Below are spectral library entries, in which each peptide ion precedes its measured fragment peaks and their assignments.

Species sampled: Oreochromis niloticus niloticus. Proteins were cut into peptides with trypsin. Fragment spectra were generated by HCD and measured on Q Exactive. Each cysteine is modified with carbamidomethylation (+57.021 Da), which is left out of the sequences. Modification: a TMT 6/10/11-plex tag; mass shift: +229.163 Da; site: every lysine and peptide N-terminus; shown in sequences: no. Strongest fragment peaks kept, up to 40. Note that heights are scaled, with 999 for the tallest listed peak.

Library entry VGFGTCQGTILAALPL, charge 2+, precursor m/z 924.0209
101.07	97	immonium Q
110.07	125	?
120.08	202	immonium F
133.04	86	immonium C(cam)
136.08	118	?
183.15	68	?
185.13	85	internal LA
211.14	62	y2-H2O
229.15	999	y2
230.17	253	intact tag
248.18	81	?
256.17	55	internal LAA
269.12	107	?
289.10	58	internal CQ
329.24	89	b1
371.71	62	?
376.28	148	?
386.26	50	b2
417.21	95	?
490.25	68	?
518.76	169	?
533.33	90	b3
546.28	70	?
551.27	88	?
555.28	56	?
560.28	401	?
569.28	192	?
590.35	69	b4
602.82	137	?
616.82	225	?
691.40	230	b5
851.43	182	b6
979.49	111	b7
1036.51	86	b8
1119.54	335	b9-H2O
1137.56	271	b9
1250.64	165	b10
1363.72	80	b11
1434.76	101	b12
1505.80	92	b13
Confidence: almost certain

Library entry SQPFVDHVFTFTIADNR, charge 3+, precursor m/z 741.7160
101.07	42	immonium Q
102.06	72	?
110.07	999	immonium H
120.08	180	immonium F
136.08	121	?
146.10	36	?
175.12	117	y1
203.10	36	?
209.14	45	?
213.09	50	?
225.10	90	internal DH-CO
230.17	233	intact tag
245.17	42	?
248.18	174	?
253.09	48	internal DH
271.66	51	?
272.14	81	y2-NH3
276.13	33	?
289.16	325	y2
304.13	33	?
331.20	45	?
343.26	35	?
359.20	52	?
376.28	176	?
445.26	205	b2
489.36	60	?
506.78	135	?
520.77	238	b7²⁺
570.31	56	b8²⁺
685.37	33	b10-H2O²⁺
689.38	73	b4
760.46	36	a5
788.45	78	b5
836.43	59	y7
903.48	374	b6
913.48	32	?
937.48	109	y8
945.48	43	?
1084.54	193	y9
1183.61	58	y10
Confidence: almost certain

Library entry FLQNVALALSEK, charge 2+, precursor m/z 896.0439
101.07	53	immonium Q
110.07	109	?
120.08	140	immonium F
136.08	53	?
173.15	87	?
175.12	47	?
176.16	43	?
186.15	62	?
230.17	999	intact tag
248.18	74	?
349.24	201	a1
376.28	360	y1
377.24	478	b1
410.20	43	?
462.33	78	a2
490.32	255	b2
505.32	126	y2
590.39	48	a3
592.35	255	y3
618.38	224	b3
704.43	65	a4
705.43	195	y4
732.42	300	b4
776.47	216	y5
803.50	85	a5
831.49	226	b5
887.53	113	prec-NH3²⁺
889.55	142	y6
902.53	261	b6
960.59	240	y7
1015.61	163	b7
1059.66	76	y8
1086.65	144	b8
1173.70	90	y9
1199.73	76	b9
1301.76	79	y10
1414.85	65	y11
1633.95	98	?
1635.96	119	?
1636.96	144	?
Confidence: almost certain

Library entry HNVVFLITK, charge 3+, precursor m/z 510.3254
110.07	74	immonium H
120.08	806	immonium F
136.08	73	?
173.15	56	?
175.12	47	?
175.16	42	?
176.16	47	?
199.18	76	?
219.15	54	internal VF-CO
227.14	49	?
230.17	581	intact tag
233.16	149	internal FL-CO
241.14	535	b2²⁺
247.14	53	internal VF
248.18	91	?
261.16	67	internal FL
268.16	107	?
276.17	44	?
276.68	895	?
290.67	779	b3²⁺
326.21	113	?
339.23	45	a1
340.21	256	b4²⁺
367.23	332	b1
376.28	490	y1
413.74	60	b5²⁺
433.30	41	?
453.28	57	a2
477.32	999	y2
481.27	553	b2
552.35	157	a3
580.34	521	b3
590.41	454	y3
651.41	59	a4
679.41	428	b4
703.49	134	y4
798.49	47	a5
826.48	200	b5
850.56	115	y5
939.56	48	b6
Confidence: almost certain